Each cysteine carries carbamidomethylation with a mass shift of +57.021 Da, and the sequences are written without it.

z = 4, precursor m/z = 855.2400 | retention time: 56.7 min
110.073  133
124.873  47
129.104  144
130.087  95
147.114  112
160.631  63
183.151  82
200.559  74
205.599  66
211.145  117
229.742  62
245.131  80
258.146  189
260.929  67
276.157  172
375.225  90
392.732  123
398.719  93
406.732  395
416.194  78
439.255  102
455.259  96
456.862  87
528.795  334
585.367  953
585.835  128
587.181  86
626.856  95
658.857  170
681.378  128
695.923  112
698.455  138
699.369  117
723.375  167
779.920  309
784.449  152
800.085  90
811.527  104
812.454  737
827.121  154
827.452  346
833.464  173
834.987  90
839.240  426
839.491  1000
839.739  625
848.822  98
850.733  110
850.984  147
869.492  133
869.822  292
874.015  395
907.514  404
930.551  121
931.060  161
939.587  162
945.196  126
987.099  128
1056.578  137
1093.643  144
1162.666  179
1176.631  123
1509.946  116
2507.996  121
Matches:
1) RKHNYLPFIM(+15.99)ELLKTLAEHQQLIPLVEK (confidence 99%)
Error: +8.8 ppm; Share of listed intensity explained: 79%; Protein match: Ubiquitin carboxyl-terminal hydrolase isozyme L5 (UCHL5, Q9Y5K5); Residues: 288-315; Taxon: Homo sapiens; Residues the ladder does not order: R1-Y5, I9-M10, K14-Q20, P24-L25
Peak identities:
110.073  133 [imm H]
124.873  47 [?]
129.104  144 [y1-H2O]
130.087  95 [y1-NH3]
147.114  112 [y1]
160.631  63 [?]
183.151  82 [internal LP-CO]
200.559  74 [?]
205.599  66 [?]
211.145  117 [internal LP]
229.742  62 [?]
245.131  80 [internal PF]
258.146  189 [y2-H2O]
260.929  67 [?]
276.157  172 [y2]
375.225  90 [y3]
392.732  123 [?]
398.719  93 [?]
406.732  395 [b6^2]
416.194  78 [?]
439.255  102 [internal PLVE]
455.259  96 [b7^2]
456.862  87 [?]
528.795  334 [b8^2]
585.367  953 [y5]
585.835  128 [?]
587.181  86 [?]
626.856  95 [?]
658.857  170 [b10^2]
681.378  128 [?]
695.923  112 [?]
698.455  138 [y6]
699.369  117 [b5]
723.375  167 [b11^2]
779.920  309 [b12^2]
784.449  152 [?]
800.085  90 [?]
811.527  104 [y7]
812.454  737 [b6]
827.121  154 [b20^3]
827.452  346 [b13-H2O^2]
833.464  173 [?]
834.987  90 [?]
839.240  426 [parent-CH4SO^4]
839.491  1000 [parent-CH4SO^4 iso1]
839.739  625 [parent-CH4SO^4 iso2]
848.822  98 [?]
850.733  110 [parent-H2O^4]
850.984  147 [parent-NH3^4]
869.492  133 [y22^3]
869.822  292 [b21^3]
874.015  395 [y15^2]
907.514  404 [b22^3]
930.551  121 [y16^2]
931.060  161 [y16^2 iso1]
939.587  162 [y8]
945.196  126 [b23^3]
987.099  128 [y17^2]
1056.578  137 [b8]
1093.643  144 [?]
1162.666  179 [?]
1176.631  123 [?]
1509.946  116 [?]
2507.996  121 [?]

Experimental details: The sample was prepared from Homo sapiens. Proteins were subjected to digestion with trypsin. How were the ions fragmented? By HCD.